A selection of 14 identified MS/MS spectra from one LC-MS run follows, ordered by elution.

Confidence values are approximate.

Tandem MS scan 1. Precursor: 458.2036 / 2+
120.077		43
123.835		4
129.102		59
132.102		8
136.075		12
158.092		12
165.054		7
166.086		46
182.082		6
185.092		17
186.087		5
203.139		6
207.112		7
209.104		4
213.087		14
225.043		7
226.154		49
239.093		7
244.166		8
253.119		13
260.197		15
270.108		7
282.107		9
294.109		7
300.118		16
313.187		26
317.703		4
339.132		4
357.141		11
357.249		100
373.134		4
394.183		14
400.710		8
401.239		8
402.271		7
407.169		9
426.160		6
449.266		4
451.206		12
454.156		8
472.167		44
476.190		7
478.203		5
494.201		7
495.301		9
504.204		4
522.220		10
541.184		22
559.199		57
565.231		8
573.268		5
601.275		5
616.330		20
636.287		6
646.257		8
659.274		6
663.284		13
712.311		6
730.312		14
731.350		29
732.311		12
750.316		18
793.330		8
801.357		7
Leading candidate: NAAHGPDSF
Match confidence: 0.99
Chemical formula: C39H54N12O14
Share of listed intensity explained: 23%
Cleavages seen: 7 of 8
Fragment ions: a2+ (158.092) | y1+ (166.086) | b2+ (186.087) | y2+ (253.119) | internal GPD (270.108) | b4+ (394.183) | internal HGPD (407.169) | b5+ (451.206) | y5-H2O+ (504.204) | y5+ (522.220) | b7-NH3+ (646.257) | y6+ (659.274) | b7+ (663.284) | y7-H2O+ (712.311) | y7+ (730.312) | b8-H2O+ (732.311) | b8+ (750.316) | y8+ (801.357)
Likely also present: SPDGSDPKL (2+), giving y1+ (132.102) | b2+ (185.092) | y2+ (260.197) | b3+ (300.118) | b4+ (357.141) | y3+ (357.249) | b6+ (559.199) | y6+ (616.330)

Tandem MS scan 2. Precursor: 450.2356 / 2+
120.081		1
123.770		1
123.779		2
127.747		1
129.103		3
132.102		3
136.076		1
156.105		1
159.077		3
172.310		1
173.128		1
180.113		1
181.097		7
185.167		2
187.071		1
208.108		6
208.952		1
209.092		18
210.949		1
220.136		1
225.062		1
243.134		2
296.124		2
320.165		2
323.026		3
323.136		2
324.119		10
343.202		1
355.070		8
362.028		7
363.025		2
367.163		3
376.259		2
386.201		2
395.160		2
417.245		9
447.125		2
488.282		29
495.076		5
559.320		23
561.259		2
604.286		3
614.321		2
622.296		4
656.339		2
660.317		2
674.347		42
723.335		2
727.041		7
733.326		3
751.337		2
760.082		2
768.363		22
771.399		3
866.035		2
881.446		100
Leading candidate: QPDAAREL
Match confidence: 0.99
Chemical formula: C37H62N12O14
Share of listed intensity explained: 50%
Cleavages seen: 7 of 7
Fragment ions: y1+ (132.102) | internal DA-CO (159.077) | internal DA (187.071) | b2-H2O+ (208.108) | b2-NH3+ (209.092) | y2-H2O+ (243.134) | b6++ (320.165) | b3-H2O+ (323.136) | b3-NH3+ (324.119) | y7++ (386.201) | b4-NH3+ (395.160) | y3+ (417.245) | y4+ (488.282) | y5+ (559.320) | b6-NH3+ (622.296) | y6-H2O+ (656.339) | y6+ (674.347) | b7-NH3+ (751.337) | b7+ (768.363) | y7+ (771.399)

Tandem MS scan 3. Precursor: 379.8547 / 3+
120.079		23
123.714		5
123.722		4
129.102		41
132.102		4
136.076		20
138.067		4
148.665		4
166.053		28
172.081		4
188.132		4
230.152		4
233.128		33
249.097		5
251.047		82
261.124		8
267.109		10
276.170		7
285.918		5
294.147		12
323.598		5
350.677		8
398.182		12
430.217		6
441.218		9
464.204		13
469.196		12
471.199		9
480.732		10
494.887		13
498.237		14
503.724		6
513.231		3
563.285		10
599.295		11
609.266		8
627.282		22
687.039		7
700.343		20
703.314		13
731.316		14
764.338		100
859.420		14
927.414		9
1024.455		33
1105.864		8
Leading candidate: IPYHEGFKM(+15.99)
Match confidence: 0.99
Chemical formula: C53H76N12O14S
Share of listed intensity explained: 60%
Cleavages seen: 8 of 8
Fragment ions: Imm-F (120.079) | Imm-Y (136.076) | y1+ (166.053) | internal PY-CO (233.128) | internal HE-H2O (249.097) | internal PY (261.124) | internal HE (267.109) | internal FK (276.170) | y2+ (294.147) | internal PYH (398.182) | y3+ (441.218) | y7++ (464.204) | internal HEGF (471.199) | y4+ (498.237) | y8-H2O++ (503.724) | y5-CH4SO+ (563.285) | y5-H2O+ (609.266) | y5+ (627.282) | y6-CH4SO+ (700.343) | internal PYHEGF (731.316) | y6+ (764.338) | y8+ (1024.455)

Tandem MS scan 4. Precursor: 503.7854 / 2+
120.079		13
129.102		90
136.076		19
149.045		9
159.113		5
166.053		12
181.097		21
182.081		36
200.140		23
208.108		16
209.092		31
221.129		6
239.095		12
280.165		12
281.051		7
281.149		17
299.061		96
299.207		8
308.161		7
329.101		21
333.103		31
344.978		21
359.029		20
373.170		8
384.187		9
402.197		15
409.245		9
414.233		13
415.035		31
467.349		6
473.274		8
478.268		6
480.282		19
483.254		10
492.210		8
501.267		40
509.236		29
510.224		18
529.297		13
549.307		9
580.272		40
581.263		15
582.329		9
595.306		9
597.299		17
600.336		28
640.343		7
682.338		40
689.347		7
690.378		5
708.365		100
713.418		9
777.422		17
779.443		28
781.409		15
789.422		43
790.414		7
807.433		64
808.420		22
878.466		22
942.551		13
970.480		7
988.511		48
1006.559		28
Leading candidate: KTDLAKALM(+15.99)
Match confidence: 0.90
Chemical formula: C43H79N11O14S
Share of listed intensity explained: 8%
Cleavages seen: 5 of 8
Fragment ions: y1+ (166.053) | y4+ (478.268) | b5+ (529.297) | y5+ (549.307) | y7-CH4SO+ (713.418) | y7+ (777.422) | y8+ (878.466) | precursor+ (1006.559)
Likely also present: QPVSDAKVY (2+), giving y1+ (182.081) | y2+ (281.149) | y3+ (409.245) | y4+ (480.282) | y5+ (595.306) | y6+ (682.338) | y7+ (781.409)

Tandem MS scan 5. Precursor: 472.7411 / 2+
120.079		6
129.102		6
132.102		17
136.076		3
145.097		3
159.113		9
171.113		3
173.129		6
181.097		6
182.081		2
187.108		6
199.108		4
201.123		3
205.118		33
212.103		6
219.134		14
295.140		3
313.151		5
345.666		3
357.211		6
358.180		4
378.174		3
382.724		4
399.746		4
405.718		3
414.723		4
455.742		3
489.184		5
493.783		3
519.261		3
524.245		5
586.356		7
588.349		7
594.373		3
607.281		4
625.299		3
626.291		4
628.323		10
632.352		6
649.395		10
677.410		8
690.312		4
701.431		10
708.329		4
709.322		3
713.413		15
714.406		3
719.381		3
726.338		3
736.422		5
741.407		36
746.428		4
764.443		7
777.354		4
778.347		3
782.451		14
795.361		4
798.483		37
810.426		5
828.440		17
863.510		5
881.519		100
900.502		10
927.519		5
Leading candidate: TPNPNTTSL
Match confidence: 0.90
Chemical formula: C39H65N11O16
Share of listed intensity explained: 15%
Cleavages seen: 6 of 8
Fragment ions: y1+ (132.102) | a2+ (171.113) | b2-H2O+ (181.097) | b2+ (199.108) | y2-H2O+ (201.123) | y2+ (219.134) | b3-H2O+ (295.140) | b3+ (313.151) | b5+ (524.245) | b6-H2O+ (607.281) | b6+ (625.299) | b7-H2O+ (708.329) | b7-NH3+ (709.322) | b7+ (726.338) | b8-H2O+ (795.361)

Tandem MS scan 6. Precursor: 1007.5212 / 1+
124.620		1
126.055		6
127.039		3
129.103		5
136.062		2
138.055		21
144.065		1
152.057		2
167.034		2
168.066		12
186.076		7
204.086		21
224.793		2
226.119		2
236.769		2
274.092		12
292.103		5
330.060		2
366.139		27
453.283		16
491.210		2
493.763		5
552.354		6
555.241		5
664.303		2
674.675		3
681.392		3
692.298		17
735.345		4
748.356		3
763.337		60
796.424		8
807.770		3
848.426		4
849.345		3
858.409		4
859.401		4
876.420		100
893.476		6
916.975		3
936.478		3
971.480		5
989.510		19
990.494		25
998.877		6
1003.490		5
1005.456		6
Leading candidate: NPDEVHAIL
Match confidence: 0.99
Chemical formula: C44H70N12O15
Share of listed intensity explained: 61%
Cleavages seen: 8 of 8
Fragment ions: y4+ (453.283) | y5+ (552.354) | b5+ (555.241) | a6+ (664.303) | y6+ (681.392) | b6+ (692.298) | a7+ (735.345) | b7+ (763.337) | y7+ (796.424) | a8+ (848.426) | b8-H2O+ (858.409) | b8-NH3+ (859.401) | b8+ (876.420) | y8+ (893.476) | precursor-H2O+ (989.510) | precursor-NH3+ (990.494)

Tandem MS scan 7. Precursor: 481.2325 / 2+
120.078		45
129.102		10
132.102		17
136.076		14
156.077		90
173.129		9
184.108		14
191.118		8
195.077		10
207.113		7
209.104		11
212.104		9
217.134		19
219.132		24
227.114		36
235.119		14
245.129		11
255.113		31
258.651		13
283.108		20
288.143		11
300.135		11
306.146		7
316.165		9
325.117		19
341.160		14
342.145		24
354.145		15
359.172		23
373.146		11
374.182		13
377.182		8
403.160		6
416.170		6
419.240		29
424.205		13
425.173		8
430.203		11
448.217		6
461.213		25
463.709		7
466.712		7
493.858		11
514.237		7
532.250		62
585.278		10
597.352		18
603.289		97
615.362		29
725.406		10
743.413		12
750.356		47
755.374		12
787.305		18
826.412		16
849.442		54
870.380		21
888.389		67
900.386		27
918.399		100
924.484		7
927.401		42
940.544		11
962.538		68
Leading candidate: NPFAASFAH
Match confidence: 0.99
Chemical formula: C45H60N12O12
Share of listed intensity explained: 37%
Cleavages seen: 8 of 8
Fragment ions: y1+ (156.077) | a2+ (184.108) | b2-NH3+ (195.077) | y2-H2O+ (209.104) | b2+ (212.104) | y2+ (227.114) | internal ASF (306.146) | internal PFA (316.165) | b3-H2O+ (341.160) | b3-NH3+ (342.145) | b3+ (359.172) | y3+ (374.182) | internal FAAS (377.182) | y8++ (424.205) | b4+ (430.203) | y4+ (461.213) | y5-H2O+ (514.237) | y5+ (532.250) | y6-H2O+ (585.278) | y6+ (603.289) | y7+ (750.356)

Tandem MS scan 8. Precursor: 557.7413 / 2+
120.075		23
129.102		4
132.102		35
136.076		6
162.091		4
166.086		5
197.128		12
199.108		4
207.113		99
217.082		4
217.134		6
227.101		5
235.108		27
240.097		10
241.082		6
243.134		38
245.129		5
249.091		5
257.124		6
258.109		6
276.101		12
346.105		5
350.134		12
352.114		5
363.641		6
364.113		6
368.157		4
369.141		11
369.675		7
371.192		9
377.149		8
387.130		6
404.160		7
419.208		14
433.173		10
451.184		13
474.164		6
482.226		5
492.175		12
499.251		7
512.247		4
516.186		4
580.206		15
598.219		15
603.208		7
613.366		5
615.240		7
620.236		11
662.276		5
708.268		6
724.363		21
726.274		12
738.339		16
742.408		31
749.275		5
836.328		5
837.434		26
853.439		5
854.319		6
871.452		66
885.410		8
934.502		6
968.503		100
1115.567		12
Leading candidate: SFDTM(+15.99)QQEL
Match confidence: 0.99
Chemical formula: C46H71N11O19S
Share of listed intensity explained: 38%
Cleavages seen: 6 of 8
Fragment ions: y1+ (132.102) | a2+ (207.113) | b2+ (235.108) | y2-H2O+ (243.134) | b3+ (350.134) | y3-H2O+ (371.192) | internal TM(+15.99)Q (377.149) | internal M(+15.99)QQ (404.160) | b4-H2O+ (433.173) | b4+ (451.184) | internal DTM(+15.99)Q (492.175) | y4-H2O+ (499.251) | b5-H2O+ (580.206) | b5+ (598.219) | b6-CH4SO+ (662.276) | b6-H2O+ (708.268) | b6+ (726.274) | b7-H2O+ (836.328)
Likely also present: FPEERPEVL (2+), giving b2+ (245.129) | y5+ (613.366) | y6+ (742.408) | y7+ (871.452) | b7+ (885.410) | y8+ (968.503)

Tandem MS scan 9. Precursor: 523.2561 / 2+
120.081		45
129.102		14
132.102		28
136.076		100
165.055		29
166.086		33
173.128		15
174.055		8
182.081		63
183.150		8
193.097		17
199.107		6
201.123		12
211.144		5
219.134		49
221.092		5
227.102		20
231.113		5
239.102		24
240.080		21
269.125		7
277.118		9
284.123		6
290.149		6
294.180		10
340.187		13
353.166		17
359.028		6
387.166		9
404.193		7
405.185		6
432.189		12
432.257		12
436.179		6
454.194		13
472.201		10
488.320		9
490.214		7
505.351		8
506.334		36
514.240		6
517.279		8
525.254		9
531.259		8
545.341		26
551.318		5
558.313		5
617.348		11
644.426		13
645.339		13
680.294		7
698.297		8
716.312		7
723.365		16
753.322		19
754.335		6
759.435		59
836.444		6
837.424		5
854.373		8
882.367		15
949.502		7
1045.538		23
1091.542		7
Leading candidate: LPNGYVYGY
Match confidence: 0.90
Chemical formula: C51H68N10O14
Share of listed intensity explained: 23%
Cleavages seen: 3 of 8
Fragment ions: Imm-Y (136.076) | y1+ (182.081) | a2+ (183.150) | b2+ (211.144) | y2-H2O+ (221.092) | y2+ (239.102) | internal PNG (269.125) | internal PNGY (432.189) | precursor-H2O++ (514.240) | internal PNGYV (531.259)

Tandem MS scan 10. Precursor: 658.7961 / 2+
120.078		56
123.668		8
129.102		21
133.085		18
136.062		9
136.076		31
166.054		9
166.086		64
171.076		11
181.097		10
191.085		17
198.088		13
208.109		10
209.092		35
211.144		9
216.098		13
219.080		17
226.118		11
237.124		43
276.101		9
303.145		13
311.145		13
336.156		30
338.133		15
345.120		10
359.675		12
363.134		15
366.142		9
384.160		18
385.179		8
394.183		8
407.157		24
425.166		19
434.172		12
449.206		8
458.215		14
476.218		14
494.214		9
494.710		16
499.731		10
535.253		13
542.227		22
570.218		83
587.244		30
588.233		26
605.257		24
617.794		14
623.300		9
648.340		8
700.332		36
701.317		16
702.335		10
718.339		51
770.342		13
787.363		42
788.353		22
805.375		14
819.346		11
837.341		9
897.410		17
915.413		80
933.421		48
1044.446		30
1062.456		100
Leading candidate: QPESYLSQM(+15.99)AF
Match confidence: 0.99
Chemical formula: C58H85N13O20S
Share of listed intensity explained: 61%
Cleavages seen: 7 of 10
Fragment ions: Imm-Y (136.076) | y1+ (166.086) | internal M(+15.99)A-CO (191.085) | internal SQ-H2O (198.088) | b2-H2O+ (208.109) | b2-NH3+ (209.092) | internal SQ (216.098) | internal M(+15.99)A (219.080) | b2+ (226.118) | y2+ (237.124) | internal QM(+15.99) (276.101) | b3-NH3+ (338.133) | internal SQM(+15.99)-H2O (345.120) | internal SQM(+15.99) (363.134) | y3+ (384.160) | b4-NH3+ (425.166) | internal SQM(+15.99)A (434.172) | internal LSQM(+15.99) (476.218) | y5-CH4SO+ (535.253) | b5-H2O+ (587.244) | b5-NH3+ (588.233) | b5+ (605.257) | b6-H2O+ (700.332) | b6-NH3+ (701.317) | b6+ (718.339) | b7-H2O+ (787.363) | b7-NH3+ (788.353) | b7+ (805.375) | b8-H2O+ (915.413) | b8+ (933.421) | b9-H2O+ (1062.456)

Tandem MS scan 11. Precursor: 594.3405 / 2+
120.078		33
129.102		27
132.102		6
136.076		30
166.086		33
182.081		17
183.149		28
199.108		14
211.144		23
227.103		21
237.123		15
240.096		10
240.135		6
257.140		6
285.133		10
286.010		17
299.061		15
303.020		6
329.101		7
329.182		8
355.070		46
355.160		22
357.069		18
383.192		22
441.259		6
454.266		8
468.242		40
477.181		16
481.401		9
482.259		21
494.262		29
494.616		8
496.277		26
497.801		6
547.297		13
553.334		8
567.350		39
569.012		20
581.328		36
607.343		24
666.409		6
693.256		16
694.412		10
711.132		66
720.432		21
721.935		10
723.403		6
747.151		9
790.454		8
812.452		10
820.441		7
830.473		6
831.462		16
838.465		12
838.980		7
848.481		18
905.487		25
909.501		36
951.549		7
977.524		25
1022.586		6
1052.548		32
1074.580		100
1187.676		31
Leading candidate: LPEQLIKEAF
Match confidence: 0.99
Chemical formula: C56H90N12O16
Share of listed intensity explained: 38%
Cleavages seen: 8 of 9
Fragment ions: y1+ (166.086) | a2+ (183.149) | b2+ (211.144) | y2+ (237.123) | internal KEA (329.182) | internal PEQ (355.160) | b4+ (468.242) | y4+ (494.262) | a5+ (553.334) | b5+ (581.328) | y5+ (607.343) | b6+ (694.412) | y6+ (720.432) | y7-H2O+ (830.473) | y7-NH3+ (831.462) | y7+ (848.481) | b8+ (951.549) | y8+ (977.524) | b9+ (1022.586) | y9+ (1074.580)

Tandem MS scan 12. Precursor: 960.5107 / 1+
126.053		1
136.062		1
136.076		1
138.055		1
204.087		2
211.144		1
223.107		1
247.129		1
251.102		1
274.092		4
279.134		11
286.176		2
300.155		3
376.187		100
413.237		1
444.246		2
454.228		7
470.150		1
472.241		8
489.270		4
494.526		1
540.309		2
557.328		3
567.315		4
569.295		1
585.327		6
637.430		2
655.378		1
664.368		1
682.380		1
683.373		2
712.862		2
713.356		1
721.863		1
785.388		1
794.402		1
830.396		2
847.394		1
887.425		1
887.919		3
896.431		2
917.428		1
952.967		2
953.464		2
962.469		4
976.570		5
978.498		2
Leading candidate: TAIGELPPY
Match confidence: 0.99
Chemical formula: C45H69N9O14
Share of listed intensity explained: 75%
Cleavages seen: 4 of 8
Fragment ions: Imm-Y (136.076) | internal LP (211.144) | y2+ (279.134) | b3+ (286.176) | internal IGE (300.155) | y3+ (376.187) | internal IGEL (413.237) | a5+ (444.246) | b5-H2O+ (454.228) | b5+ (472.241) | y4+ (489.270) | a6+ (557.328) | b6-H2O+ (567.315) | b6+ (585.327) | b7-H2O+ (664.368) | b7+ (682.380)

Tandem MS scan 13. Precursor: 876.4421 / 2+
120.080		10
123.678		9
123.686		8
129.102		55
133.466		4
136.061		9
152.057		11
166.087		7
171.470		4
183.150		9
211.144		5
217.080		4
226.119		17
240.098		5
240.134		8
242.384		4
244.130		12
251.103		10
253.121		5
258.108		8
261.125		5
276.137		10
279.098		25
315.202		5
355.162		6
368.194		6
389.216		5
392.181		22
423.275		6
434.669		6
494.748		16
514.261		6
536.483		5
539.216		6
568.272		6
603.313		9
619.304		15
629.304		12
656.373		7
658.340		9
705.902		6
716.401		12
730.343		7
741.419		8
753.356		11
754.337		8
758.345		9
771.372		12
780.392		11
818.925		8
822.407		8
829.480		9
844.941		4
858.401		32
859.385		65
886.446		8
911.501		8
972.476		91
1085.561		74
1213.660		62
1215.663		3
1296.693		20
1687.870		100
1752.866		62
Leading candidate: DYLM(+15.99)KILTERGYSF
Match confidence: 0.90
Chemical formula: C80H122N18O24S
Share of listed intensity explained: 47%
Cleavages seen: 11 of 13
Fragment ions: Imm-F (120.080) | y1+ (166.087) | a2+ (251.103) | y2+ (253.121) | internal LM(+15.99) (261.125) | internal M(+15.99)K (276.137) | b2+ (279.098) | b3+ (392.181) | b4+ (539.216) | b5-CH4SO+ (603.313) | y5+ (629.304) | b6-CH4SO+ (716.401) | y6+ (758.345) | b6+ (780.392) | y13++ (818.925) | b7-CH4SO+ (829.480) | y7+ (859.385) | y8+ (972.476) | y9+ (1085.561) | y10+ (1213.660) | y11-CH4SO+ (1296.693)

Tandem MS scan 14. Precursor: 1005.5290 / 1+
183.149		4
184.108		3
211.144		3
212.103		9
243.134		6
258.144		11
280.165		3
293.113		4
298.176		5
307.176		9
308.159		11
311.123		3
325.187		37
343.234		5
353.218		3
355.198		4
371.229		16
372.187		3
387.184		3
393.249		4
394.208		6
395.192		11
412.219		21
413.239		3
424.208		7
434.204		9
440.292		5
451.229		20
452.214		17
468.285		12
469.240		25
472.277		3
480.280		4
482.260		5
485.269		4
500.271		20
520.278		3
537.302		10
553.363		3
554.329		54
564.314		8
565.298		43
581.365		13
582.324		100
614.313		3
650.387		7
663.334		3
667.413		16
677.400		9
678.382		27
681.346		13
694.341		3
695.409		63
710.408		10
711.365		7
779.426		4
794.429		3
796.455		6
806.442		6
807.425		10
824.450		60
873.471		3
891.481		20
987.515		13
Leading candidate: NPISGLLEY
Match confidence: 0.99
Chemical formula: C46H72N10O15
Share of listed intensity explained: 82%
Cleavages seen: 8 of 8
Fragment ions: internal PI-CO (183.149) | a2+ (184.108) | internal PI (211.144) | b2+ (212.103) | internal LE (243.134) | internal ISG (258.144) | internal PIS-H2O (280.165) | y2-H2O+ (293.113) | internal PIS (298.176) | y2+ (311.123) | b3+ (325.187) | internal PISG (355.198) | internal ISGL (371.229) | b4-H2O+ (394.208) | b4-NH3+ (395.192) | b4+ (412.219) | internal GLLE (413.239) | y3+ (424.208) | b5-H2O+ (451.229) | b5-NH3+ (452.214) | b5+ (469.240) | a6+ (554.329) | b6-H2O+ (564.314) | b6-NH3+ (565.298) | internal PISGLL (581.365) | b6+ (582.324) | y6-H2O+ (663.334) | a7+ (667.413) | b7-H2O+ (677.400) | b7-NH3+ (678.382) | y6+ (681.346) | b7+ (695.409) | y7+ (794.429) | a8+ (796.455) | b8-H2O+ (806.442) | b8-NH3+ (807.425) | b8+ (824.450) | y8-H2O+ (873.471) | y8+ (891.481) | precursor-H2O+ (987.515)

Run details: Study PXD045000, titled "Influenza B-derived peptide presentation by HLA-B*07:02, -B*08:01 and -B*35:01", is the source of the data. Biological source: Homo sapiens. Sample details: strain: C1R.B*35:01; material: B-lymphoblastoid cells; genotype: transfected with HLA-B*35:01; treatment: uninfected; extract: HLA class I peptides immunopurified with W6/32 antibody; fraction: pool 8. Was there a digestion step? No, the peptides were measured without protease treatment. The instrument used was Q Exactive.